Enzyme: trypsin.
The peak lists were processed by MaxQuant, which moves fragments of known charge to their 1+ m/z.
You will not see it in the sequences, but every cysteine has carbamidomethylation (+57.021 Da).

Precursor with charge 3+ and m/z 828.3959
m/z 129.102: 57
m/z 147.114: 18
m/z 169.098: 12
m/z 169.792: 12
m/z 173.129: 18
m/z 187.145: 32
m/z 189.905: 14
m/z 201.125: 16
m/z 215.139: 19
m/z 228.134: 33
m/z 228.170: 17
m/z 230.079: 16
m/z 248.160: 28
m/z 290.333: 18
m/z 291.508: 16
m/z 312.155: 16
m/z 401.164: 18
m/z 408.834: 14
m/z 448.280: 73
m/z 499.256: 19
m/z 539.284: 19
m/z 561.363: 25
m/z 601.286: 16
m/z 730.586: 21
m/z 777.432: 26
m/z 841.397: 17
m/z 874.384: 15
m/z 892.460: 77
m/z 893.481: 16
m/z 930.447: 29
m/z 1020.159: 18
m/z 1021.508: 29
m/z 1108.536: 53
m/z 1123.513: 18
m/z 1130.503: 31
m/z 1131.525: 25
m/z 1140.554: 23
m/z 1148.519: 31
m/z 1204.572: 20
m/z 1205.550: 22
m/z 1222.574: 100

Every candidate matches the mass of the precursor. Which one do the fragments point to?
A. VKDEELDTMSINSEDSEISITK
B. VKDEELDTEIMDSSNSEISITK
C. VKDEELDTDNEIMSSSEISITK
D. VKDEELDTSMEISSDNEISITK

A, i.e. VKDEELDTMSINSEDSEISITK. Matched b and y ion counts: 13 for A, 8 for B, 8 for C and 8 for D.

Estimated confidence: 99%
Fragment annotation: 129.102: y1-H2O, 147.114: y1, 173.129: internal-SI-CO, 187.145: internal-IT-CO, 201.125: internal-SI, 215.139: internal-IT, 228.134: internal-IN, 228.170: b2, 248.160: y2, 448.280: y4, 561.363: y5, 601.286: b5, 777.432: y7, 892.460: y8, 930.447: b8, 1021.508: y9, 1108.536: y10, 1130.503: b10-H2O, 1148.519: b10, 1204.572: y11-H2O, 1205.550: y11-NH3, 1222.574: y11